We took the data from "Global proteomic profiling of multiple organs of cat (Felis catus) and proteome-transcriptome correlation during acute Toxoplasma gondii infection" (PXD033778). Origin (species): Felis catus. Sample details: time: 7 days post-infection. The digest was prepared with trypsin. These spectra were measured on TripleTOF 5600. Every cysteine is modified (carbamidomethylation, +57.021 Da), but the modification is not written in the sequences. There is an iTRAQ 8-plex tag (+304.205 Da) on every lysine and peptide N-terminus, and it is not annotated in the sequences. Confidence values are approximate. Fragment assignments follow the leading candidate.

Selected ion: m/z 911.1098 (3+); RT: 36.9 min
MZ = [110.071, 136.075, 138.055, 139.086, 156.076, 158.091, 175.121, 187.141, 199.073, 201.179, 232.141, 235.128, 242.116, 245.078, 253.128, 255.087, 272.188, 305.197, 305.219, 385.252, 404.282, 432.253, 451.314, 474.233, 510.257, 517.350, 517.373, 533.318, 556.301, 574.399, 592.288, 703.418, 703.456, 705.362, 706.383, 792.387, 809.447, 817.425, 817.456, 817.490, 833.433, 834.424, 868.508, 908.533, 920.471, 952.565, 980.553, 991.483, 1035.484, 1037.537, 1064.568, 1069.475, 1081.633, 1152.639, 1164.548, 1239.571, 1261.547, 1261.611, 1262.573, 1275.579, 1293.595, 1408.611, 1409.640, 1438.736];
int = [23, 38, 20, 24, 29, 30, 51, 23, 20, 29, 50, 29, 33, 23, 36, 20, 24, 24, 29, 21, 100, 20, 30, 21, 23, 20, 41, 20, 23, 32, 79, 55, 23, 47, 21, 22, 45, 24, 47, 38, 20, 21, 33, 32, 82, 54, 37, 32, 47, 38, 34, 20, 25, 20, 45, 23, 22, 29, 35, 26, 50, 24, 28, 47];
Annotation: {"y1 +R": 175.12, "y2 +G": 232.14, "y4 +TV": 432.25, "y5 +C": 592.29, "y6 +I": 705.36, "y7 +Q": 833.43, "y8 +S": 920.47, "y9 +D": 1035.48, "y10 +E": 1164.55, "y11 +E": 1293.60, "y12 +D": 1408.61, "b1 +V": 404.28, "b2 +L": 517.37, "b4 +GE": 703.42, "b5 +N": 817.46, "b6 +Y": 980.55, "b10": 1438.74, "y1-NH3": 158.09, "y11-H2O": 1275.58, "b7-NH3": 1064.57, "internal-ED": 245.08, "Y immonium": 136.08}
Sequence: VLGENYTLEDEEDSQICTVGR - confident, 99%
PTMs: only the fixed ones | Calculated mass: 2730.2961 Da | Error: +4.2 ppm | Cleavages seen: 16 of 20 | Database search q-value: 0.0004 | Species: Felis catus